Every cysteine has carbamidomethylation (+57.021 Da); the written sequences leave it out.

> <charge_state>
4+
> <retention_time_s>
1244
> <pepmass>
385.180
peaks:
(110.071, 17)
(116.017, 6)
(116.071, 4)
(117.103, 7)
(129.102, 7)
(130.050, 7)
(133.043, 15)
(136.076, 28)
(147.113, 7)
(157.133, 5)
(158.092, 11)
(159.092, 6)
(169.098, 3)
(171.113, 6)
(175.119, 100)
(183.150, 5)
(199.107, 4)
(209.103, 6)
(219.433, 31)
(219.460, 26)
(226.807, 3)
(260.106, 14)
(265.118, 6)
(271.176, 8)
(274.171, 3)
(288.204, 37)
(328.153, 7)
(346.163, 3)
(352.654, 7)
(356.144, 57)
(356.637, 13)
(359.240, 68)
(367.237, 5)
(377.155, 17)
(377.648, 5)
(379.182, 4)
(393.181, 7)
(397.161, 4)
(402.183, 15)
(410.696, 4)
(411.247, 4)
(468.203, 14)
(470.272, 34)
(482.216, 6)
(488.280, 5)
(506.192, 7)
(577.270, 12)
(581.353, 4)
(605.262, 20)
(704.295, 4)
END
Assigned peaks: 175.12: y1+ +R, 288.20: y2+ +L, 359.24: y3+ +A, 488.28: y4+ +E, 260.11: b2+ +VC, 397.16: b3+ +H, 468.20: b4+ +A, 605.26: b5+ +H, 402.18: b7++ +PT, 158.09: y1-NH3+, 271.18: y2-NH3+, 470.27: y4-H2O+, 393.18: b7-H2O++, 577.27: a5+, 171.11: internal-PT-CO, 199.11: internal-PT, 209.10: internal-HA, 346.16: internal-HAH, 506.19: internal-CHAH, 110.07: immonium H, 133.04: immonium C(cam)
Matches:
1) VCHAHPTCSEALR (confidence 0.99)
Mods: only the fixed ones
Monoisotopic mass: 1536.6926 Da
Cleavages seen: 9 of 12
Protein: Dihydrolipoyl dehydrogenase (Dld, Q9VVL7)
Residues: 478-490
Taxon: Drosophila melanogaster
Neutral mass: 1536.691 Da

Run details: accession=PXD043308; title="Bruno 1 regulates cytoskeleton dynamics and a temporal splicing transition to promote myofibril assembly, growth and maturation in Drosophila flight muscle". Sampled organism(s): Drosophila melanogaster. Experimental condition: material: flight muscle. Digestion was done with trypsin. Mass spectrometer Q Exactive HF, fragmentation HCD.